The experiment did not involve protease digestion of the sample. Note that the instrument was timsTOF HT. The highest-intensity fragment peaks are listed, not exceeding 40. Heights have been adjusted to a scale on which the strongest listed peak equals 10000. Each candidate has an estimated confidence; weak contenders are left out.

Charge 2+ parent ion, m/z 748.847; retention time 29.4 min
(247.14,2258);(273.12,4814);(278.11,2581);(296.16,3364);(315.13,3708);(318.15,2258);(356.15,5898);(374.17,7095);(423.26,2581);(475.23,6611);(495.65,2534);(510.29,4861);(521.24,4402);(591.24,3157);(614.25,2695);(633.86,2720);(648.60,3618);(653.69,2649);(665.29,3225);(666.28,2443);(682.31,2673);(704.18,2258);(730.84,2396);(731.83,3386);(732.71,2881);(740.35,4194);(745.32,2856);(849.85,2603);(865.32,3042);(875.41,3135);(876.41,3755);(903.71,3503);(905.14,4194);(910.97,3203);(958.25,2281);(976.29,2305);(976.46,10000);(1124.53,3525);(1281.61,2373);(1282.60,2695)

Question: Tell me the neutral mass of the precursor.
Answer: 1495.679 Da, from (m/z − 1.00728) × 2.

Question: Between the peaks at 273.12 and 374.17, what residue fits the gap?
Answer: The residue matching the gap of 101.05 is threonine (T), residue mass 101.05.

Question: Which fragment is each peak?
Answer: 273.12 -> b3 | 356.15 -> b4-H2O | 374.17 -> b4 | 423.26 -> y3 | 510.29 -> y4 | 521.24 -> b5 | 740.35 -> prec-NH3++ | 875.41 -> y7 | 976.46 -> y8 | 1281.61 -> y11 | 1282.60 -> y11 isotope

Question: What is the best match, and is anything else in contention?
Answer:
  SQGTFTSDYSKYL (prob. 99%)

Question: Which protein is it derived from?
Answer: Pro-glucagon (Gcg, P55095), residues 54 to 66.

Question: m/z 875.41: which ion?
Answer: What appears at m/z 875.41 is y7, namely the last 7 residues (SDYSKYL), charge 1+.